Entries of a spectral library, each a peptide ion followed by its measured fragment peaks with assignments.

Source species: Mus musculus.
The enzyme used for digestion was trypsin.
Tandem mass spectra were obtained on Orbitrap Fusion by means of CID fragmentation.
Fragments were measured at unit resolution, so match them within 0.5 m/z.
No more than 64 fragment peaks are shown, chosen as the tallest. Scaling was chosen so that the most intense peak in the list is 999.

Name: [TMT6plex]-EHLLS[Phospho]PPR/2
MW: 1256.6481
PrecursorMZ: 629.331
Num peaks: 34
272.2 38 y2
369.2 80 y3
376.4 16
398.2 98
496.3 32 b2
531.7 56
571.3 32
572.2 11
580.3 999 parent-H3PO4^2+
581.2 80
582.4 10
589.7 36
596.9 38
600.1 15
603.8 13
605.1 83
607.8 17
609.8 15
611.8 335
614.3 22
615.8 10
619.1 13
620.3 10
647.8 10
656.7 12
664.4 23 y6-H3PO4
680.5 17
755.8 12
762.4 80 y6
763.5 11 y6 M+1
790.7 10
791.6 115 b5-H3PO4
819.5 12
888.3 28 b6-H3PO4
P(correct): 99%

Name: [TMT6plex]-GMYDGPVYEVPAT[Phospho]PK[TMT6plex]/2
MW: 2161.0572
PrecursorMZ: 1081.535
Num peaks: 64
376.4 18
472.5 22
473.2 389 y2
474.2 81 y2 M+1
556.3 22 y3-H3PO4
557.7 16
696.4 274 b4
697.3 57 b4 M+1
698.2 33
699.0 17
724.5 112 y5-H3PO4
725.6 45 y5-H3PO4 M+1
749.8 22
822.5 82 y5
823.3 62
897.0 32
897.8 16
921.6 17 y6
922.6 13
950.2 26
1023.7 57
1024.7 17
1031.8 17
1032.5 620 parent-H3PO4^2+
1033.4 999
1034.7 90
1041.7 35
1042.6 14
1044.0 14
1045.2 21
1050.9 34
1051.6 16
1056.4 19
1113.0 20
1115.7 13 y8-H3PO4
1131.2 16
1132.1 20
1159.7 22
1166.9 22
1196.1 17
1214.8 16 y9-H3PO4
1217.4 19
1241.5 72 b9
1242.5 35 b9 M+1
1243.8 21
1286.6 23
1313.6 19
1340.7 217 b10
1341.6 119 b10 M+1
1342.7 65
1343.8 14
1368.7 66 y11-H3PO4
1369.7 51 y11-H3PO4 M+1
1370.7 36
1466.8 72 y11
1467.8 51 y11 M+1
1468.7 14
1507.8 15
1574.1 16
1591.8 263 b13-H3PO4
1592.8 209 b13-H3PO4 M+1
1593.9 103
1594.7 27
1595.6 19
P(correct): 99%